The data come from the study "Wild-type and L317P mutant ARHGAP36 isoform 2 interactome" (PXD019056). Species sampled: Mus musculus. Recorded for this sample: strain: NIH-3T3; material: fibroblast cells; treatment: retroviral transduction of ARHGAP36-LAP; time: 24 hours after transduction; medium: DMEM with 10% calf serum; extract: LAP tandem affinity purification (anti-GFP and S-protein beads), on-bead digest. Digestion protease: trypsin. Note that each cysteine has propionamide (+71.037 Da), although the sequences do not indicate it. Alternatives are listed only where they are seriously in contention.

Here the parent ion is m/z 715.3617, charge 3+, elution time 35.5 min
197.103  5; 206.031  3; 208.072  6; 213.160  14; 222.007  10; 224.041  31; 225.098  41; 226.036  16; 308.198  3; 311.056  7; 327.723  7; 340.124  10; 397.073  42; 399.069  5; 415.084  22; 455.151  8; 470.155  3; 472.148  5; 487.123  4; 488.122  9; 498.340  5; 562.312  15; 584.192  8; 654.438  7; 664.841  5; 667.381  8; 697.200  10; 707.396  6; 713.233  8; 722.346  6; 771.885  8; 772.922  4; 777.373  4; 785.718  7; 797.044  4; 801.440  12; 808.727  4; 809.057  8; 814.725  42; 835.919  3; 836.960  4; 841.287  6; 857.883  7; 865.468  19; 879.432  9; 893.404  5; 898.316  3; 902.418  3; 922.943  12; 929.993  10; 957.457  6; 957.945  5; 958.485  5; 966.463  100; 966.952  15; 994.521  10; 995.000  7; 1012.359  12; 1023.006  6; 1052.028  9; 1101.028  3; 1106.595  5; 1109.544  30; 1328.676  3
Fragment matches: 958.485 y8+ | 1328.676 y11+ +QEI | 664.841 y11++ | 722.346 y12++ +D | 771.885 y13++ +V | 835.919 y14++ +Q | 879.432 y15++ +S | 922.943 y16++ +S | 966.463 y17++ +S | 1023.006 y18++ +I | 213.160 b2+ +VI | 957.457 y17-H2O++ | 957.945 y17-NH3++
Peptide matches:
1) VISSSQVDQEIGFNRHEAK: 99%
Formula: C91H146N28O32
Cleavages seen: 9 of 18
Protein: E3 ubiquitin-protein ligase Praja-2 (Pja2, Q80U04)
Species: Mus musculus
Measured neutral mass: 2143.063 Da